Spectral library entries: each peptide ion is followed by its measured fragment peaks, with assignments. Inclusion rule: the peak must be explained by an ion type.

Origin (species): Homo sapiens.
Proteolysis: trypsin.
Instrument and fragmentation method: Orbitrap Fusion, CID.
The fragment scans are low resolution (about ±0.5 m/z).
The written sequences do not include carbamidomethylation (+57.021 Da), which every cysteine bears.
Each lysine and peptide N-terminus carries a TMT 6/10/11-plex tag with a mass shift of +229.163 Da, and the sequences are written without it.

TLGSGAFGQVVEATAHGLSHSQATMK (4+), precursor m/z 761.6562
BEGIN PEAKS
376.2/36 (y1)
507.3/23 (y2)
608.4/33 (y3)
679.3/45 (y4)
716.4/52 (b6)
717.4/22 (b6 isotope)
799.6/35 (y13++)
834.9/57 (y14++)
863.4/24 (b7)
878.7/23 (b16++)
894.6/34 (y6)
899.5/74 (y15++)
948.9/100 (y16++)
963.4/30 (b18++)
998.6/45 (y17++)
1007.2/32 (b19++)
1048.5/27 (b9)
1075.7/28 (b20++)
1147.6/28 (b10)
END PEAKS
Probability: 0.99

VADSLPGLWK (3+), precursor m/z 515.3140
BEGIN PEAKS
281.6/3 (y2++)
376.2/28 (y1)
377.1/2 (y1 isotope)
415.3/58 (y5++)
435.2/5 (b7++)
491.9/100 (b8++)
497.4/11 (b3-H2O)
498.4/2 (b3-H2O isotope)
506.3/3 (y7-H2O++)
509.4/22 (precursor-H2O+++)
562.3/72 (y2)
563.3/13 (y2 isotope)
584.8/58 (b9++)
602.3/5 (b4)
603.2/2 (b4 isotope)
675.4/2 (y3)
714.4/2 (y4-H2O)
715.3/63 (b5)
716.4/15 (b5 isotope)
732.3/3 (y4)
829.4/5 (y5)
830.4/2 (y5 isotope)
869.4/17 (b7)
870.5/3 (b7 isotope)
982.5/12 (b8)
983.6/4 (b8 isotope)
END PEAKS
Probability: 0.99

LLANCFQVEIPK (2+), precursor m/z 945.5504
BEGIN PEAKS
376.3/10 (y1)
456.2/12 (b2 or y2-NH3)
473.3/67 (y2)
641.3/11 (b4)
715.3/9 (y4)
1076.6/15 (b7)
1175.6/12 (b8)
1249.6/10 (y8)
1304.7/22 (b9)
1305.6/10 (b9 isotope)
1363.6/14 (y9)
1417.7/100 (b10)
1418.7/7 (b10 isotope)
1434.7/9 (y10)
1547.9/8 (y11)
END PEAKS
Probability: 0.99